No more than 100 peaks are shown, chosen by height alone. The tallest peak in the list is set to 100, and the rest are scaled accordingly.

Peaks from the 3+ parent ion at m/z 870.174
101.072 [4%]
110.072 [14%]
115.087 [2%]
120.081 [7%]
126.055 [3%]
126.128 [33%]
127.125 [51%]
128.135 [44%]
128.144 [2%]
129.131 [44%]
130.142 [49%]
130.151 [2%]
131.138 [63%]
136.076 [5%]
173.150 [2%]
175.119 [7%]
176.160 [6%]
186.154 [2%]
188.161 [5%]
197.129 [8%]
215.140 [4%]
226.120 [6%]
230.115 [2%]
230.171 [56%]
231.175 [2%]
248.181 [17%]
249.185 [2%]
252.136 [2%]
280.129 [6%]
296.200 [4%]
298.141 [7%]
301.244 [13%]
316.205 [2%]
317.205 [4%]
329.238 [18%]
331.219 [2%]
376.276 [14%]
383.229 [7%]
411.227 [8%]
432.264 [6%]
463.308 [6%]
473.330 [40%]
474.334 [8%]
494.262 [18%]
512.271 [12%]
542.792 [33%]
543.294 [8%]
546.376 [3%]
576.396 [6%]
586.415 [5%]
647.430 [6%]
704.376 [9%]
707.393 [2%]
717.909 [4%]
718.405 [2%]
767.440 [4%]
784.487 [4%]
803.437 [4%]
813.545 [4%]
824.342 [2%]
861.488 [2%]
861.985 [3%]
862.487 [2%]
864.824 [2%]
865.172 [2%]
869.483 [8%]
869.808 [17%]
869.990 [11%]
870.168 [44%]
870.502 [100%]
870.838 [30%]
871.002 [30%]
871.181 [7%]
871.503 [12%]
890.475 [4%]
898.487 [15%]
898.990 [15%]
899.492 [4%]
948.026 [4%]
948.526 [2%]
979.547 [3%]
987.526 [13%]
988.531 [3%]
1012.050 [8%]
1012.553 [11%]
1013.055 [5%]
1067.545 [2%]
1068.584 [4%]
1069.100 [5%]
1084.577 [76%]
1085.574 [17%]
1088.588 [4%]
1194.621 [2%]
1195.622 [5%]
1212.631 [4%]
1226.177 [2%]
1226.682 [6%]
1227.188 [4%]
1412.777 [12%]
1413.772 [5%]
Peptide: [+229.1629]-VVNNSPRPQNVVFDVQIPK[+229.1629]
Match confidence: 0.99
Runners-up: nothing close
Modified residues: a TMT 6/10/11-plex tag on the N-terminus and a TMT 6/10/11-plex tag on K19 | Monoisotopic mass: 2607.4903 Da | Backbone bonds with an ion: 8 of 18 | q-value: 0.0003 | From protein: Inter-alpha-trypsin inhibitor heavy chain 2 (ITIH2, A0ABI7Y5K4) | Protein positions: 94-112 | Species: Felis catus | Precursor neutral mass: 2607.500 Da
What each peak is: 870.502: precursor(3+)+i, 131.138: reporter ion, 230.171: tag ion, 127.125: reporter ion, 130.142: reporter ion, 870.168: precursor(3+), 128.135: reporter ion, 129.131: reporter ion, 473.330: y2, 126.128: reporter ion, 870.838: precursor(3+)+2i, 329.238: b1, 898.487: b14(2+), 898.990: b14(2+)+i, 376.276: y1, 301.244: a1, 1012.553: b16(2+)+i, 474.334: y2+i, 1012.050: b16(2+), 120.081: F immonium, 586.415: y3, 1013.055: b16(2+)+2i, 899.492: b14(2+)+2i, 717.909: b11(2+), 101.072: Q immonium, 813.545: y5, 767.440: b12(2+), 948.026: b15(2+), 1068.584: b17(2+), 979.547: b7-17, 231.175: tag ion+i, 948.526: b15(2+)+i, 718.405: b11(2+)+i

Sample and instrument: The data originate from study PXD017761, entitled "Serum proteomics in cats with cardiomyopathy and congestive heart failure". The biological material was derived from Felis catus. Protein digestion was performed with trypsin. Instrument used: Q Exactive.